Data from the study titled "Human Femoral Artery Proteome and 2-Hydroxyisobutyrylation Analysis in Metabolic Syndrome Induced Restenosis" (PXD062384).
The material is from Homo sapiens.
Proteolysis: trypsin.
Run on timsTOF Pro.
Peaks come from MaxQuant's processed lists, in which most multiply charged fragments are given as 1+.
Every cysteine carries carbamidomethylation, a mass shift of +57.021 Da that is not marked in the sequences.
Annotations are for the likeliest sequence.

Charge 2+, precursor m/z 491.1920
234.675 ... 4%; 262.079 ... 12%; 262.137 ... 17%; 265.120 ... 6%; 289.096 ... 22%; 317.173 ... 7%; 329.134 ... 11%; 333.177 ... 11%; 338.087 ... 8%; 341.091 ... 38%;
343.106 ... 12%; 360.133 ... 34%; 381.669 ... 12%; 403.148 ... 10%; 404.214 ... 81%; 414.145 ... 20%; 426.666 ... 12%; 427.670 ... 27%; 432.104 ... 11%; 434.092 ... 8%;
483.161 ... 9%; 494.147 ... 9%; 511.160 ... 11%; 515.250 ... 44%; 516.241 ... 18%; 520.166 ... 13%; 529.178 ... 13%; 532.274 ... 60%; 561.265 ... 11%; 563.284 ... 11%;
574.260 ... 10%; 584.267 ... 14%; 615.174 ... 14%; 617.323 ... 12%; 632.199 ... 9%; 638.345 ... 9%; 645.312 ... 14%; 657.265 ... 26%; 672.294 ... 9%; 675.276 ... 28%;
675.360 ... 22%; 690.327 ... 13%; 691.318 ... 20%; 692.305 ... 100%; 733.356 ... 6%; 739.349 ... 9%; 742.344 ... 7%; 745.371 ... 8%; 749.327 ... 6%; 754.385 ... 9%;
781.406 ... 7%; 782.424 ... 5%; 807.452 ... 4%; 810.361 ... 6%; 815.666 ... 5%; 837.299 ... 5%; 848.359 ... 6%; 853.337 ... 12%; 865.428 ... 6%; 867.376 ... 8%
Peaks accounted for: 262.137 [y2], 333.177 [y3], 404.214 [y4], 532.274 [y5], 692.305 [y6], 426.666 [y7++], 515.250 [y5-NH3], 675.276 [y6-NH3], 432.104 [b3-H2O], 360.133 [internal-CQA], 520.166 [internal-CCQA]
Best match: ECCQAADK
Assignment confidence: secure
Not ruled out: nothing close
Modifications: only the fixed ones
Molecular formula: C36H60N12O16S2
Calculated mass: 980.3692 Da
Precursor error: +0.3 ppm
Matched intensity: 42%
Bonds covered: 6 of 7
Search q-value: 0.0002
Source protein: Albumin (ALB, P02768)
Species: Homo sapiens
Peptide ends: one end was not made by the enzyme